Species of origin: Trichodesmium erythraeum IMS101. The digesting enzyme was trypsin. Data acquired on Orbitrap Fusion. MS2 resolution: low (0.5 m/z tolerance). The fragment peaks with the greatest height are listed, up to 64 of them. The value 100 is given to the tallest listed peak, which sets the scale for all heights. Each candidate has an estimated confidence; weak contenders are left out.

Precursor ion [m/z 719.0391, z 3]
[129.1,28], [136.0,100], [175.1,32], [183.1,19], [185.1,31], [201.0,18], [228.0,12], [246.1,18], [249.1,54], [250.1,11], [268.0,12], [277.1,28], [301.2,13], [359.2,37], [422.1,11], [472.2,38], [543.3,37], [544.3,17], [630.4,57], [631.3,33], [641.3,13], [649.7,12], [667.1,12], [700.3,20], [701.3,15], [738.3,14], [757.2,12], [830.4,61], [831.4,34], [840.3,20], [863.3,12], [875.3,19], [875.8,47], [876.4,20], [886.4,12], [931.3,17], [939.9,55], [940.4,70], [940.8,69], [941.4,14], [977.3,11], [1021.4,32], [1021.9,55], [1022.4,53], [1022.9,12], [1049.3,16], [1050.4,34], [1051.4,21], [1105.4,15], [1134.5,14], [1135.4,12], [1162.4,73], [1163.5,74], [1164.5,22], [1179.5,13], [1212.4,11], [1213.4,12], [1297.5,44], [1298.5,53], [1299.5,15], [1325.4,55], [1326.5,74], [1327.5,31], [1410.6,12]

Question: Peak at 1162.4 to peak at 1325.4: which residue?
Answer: Between the peaks lies a gap of 163.0, matching tyrosine (Y), for which the residue mass is 163.1.

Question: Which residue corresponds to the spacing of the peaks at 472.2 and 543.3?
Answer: The observed gap, 71.1, agrees with the residue mass of alanine (A), 71.0.

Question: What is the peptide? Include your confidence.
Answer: IYEAIRDDEGYISSALLAR (99%)

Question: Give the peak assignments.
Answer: 136.0 imm(Y), 175.1 y1, 228.0 y2-H2O, 246.1 y2, 249.1 a2, 277.1 b2, 359.2 y3, 472.2 y4, 543.3 y5, 544.3 y5 M+1, 630.4 y6, 700.3 y7-NH3, 830.4 y8, 831.4 y8 M+1, 840.3 y15++, 875.8 y16++, 940.4 y17++, 1021.9 y18++, 1050.4 y10, 1051.4 y10 M+1, 1105.4 b9, 1162.4 b10, 1179.5 y11, 1325.4 b11

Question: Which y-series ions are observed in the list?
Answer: y1, y2, y3, y4, y5, y6, y8, y10, y11, y15, y16, y17 and y18.

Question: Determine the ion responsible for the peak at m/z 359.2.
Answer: The peak at m/z 359.2 comes from y3, that is, the last 3 residues (LAR), charge 1+.

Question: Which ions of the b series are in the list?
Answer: b2, b9, b10 and b11.

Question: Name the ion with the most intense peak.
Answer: At m/z 136.0 the ion is imm(Y), which denotes the immonium ion of tyrosine.